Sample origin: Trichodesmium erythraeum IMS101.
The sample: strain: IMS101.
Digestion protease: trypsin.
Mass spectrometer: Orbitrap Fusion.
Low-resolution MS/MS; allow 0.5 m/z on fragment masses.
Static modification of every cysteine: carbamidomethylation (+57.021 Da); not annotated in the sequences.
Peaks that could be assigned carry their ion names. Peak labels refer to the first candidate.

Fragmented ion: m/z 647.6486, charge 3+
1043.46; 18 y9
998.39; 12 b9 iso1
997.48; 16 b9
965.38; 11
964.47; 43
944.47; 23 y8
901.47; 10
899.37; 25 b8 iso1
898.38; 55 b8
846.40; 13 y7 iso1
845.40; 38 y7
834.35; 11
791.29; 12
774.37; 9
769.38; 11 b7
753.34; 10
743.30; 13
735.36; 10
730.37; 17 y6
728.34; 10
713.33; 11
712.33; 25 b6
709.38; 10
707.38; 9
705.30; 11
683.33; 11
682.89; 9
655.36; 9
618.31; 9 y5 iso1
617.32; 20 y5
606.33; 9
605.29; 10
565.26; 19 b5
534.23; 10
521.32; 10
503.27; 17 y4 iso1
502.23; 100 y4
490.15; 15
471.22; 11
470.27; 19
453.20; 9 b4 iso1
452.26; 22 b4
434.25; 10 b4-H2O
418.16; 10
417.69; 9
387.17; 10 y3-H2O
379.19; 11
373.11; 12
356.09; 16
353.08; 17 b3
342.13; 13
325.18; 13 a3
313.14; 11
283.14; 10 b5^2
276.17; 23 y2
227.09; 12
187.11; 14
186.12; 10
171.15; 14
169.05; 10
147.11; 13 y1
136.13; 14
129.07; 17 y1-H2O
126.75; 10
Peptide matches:
* NTHVIM(+15.99)GEVVDIDPEEK (near certain, 99%)
Mods: oxidation on M6
Theoretical neutral mass: 1939.9197 Da
Matched intensity: 55%
Bond coverage: 13 of 16
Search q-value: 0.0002
From protein: NADH:ubiquinone reductase (non-electrogenic) (Tery_2062, Q113M1)
Observed mass: 1939.924 Da
Residues the ladder does not order: N1-H3, P14-E15